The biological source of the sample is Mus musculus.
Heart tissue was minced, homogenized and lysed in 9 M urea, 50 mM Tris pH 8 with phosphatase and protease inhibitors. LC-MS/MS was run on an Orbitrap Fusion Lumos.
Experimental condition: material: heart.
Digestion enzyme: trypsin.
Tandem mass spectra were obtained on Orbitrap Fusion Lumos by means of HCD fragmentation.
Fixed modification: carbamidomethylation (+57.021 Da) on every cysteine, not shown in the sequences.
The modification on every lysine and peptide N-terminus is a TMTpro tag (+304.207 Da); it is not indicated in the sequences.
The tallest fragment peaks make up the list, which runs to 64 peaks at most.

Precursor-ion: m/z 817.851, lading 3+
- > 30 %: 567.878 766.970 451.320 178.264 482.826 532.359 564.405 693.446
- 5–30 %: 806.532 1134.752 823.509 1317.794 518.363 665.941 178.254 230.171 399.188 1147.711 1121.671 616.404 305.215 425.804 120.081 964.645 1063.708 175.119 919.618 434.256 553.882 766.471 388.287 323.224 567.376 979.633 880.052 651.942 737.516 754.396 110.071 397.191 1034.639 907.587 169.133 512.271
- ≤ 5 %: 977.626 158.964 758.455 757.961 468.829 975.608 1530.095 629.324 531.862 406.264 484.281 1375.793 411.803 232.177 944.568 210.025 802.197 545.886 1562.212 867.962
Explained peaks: 305.22 is cleaved tag; 399.19 is internal PVSD; 425.80 is b2^2; 451.32 is y1; 482.83 is b3^2; 512.27 is internal PVSDI; 532.36 is b4^2; 564.41 is y2; 567.88 is b5^2; 616.40 is b6^2; 665.94 is b7^2; 693.45 is y3; 737.52 is b1; 757.96 is b9-H2O^2; 758.46 is b9-NH3^2; 766.97 is b9^2; 806.53 is y4; 823.51 is b10^2; 880.05 is b11^2; 919.62 is y5; 944.57 is b12^2; 964.65 is b3; 1034.64 is y6; 1063.71 is b4; 1121.67 is y7; 1134.75 is b5; 1317.79 is y9
Proposed sequence: KLNVAPVSDIIEIK (very high)
Molecular formula: C94[13C]21H198N20[15N]6O30; Explained intensity: 68%; Bond coverage: 13 of 13; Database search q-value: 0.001; Observed mass: 2450.531 Da; Peptide ends: one end was not made by the enzyme; Stretches of unproven order: none